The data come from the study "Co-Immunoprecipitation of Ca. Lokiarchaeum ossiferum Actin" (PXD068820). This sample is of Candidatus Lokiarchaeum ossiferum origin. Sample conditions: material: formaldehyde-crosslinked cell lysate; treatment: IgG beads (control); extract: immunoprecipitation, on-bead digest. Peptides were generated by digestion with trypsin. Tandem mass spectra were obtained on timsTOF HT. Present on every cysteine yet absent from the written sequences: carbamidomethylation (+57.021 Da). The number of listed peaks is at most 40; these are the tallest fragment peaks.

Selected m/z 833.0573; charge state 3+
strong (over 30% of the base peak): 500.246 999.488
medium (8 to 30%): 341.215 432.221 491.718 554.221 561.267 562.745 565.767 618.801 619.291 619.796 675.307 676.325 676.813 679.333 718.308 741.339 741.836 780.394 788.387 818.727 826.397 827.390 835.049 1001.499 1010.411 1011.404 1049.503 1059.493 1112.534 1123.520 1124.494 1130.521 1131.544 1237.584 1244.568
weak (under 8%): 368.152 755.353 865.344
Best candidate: EQQN[Deamidated]AFYEILNM[Oxidation]PNLNEEQR [uncertain, 45%]; alternatively EQQNAFYEILNM[Oxidation]PNLNEEQR as its M+1 isotope [outside chance, 25%]; alternatively EQ[Deamidated]QNAFYEILNM[Oxidation]PNLNEEQR [outside chance, 5%]; alternatively EQQ[Deamidated]NAFYEILNM[Oxidation]PNLNEEQR [outside chance, 5%]; alternatively another sequence or form [outside chance, 20%]
Observed mass: 2496.150 Da
Assignments for the leading candidate: 368.152 is b3-H2O; 432.221 is y3; 500.246 is y8++; 554.221 is b5-H2O; 561.267 is y4; 675.307 is y5; 788.387 is y6; 865.344 is b7-NH3; 999.488 is y8; 1011.404 is b8; 1124.494 is b9; 1237.584 is b10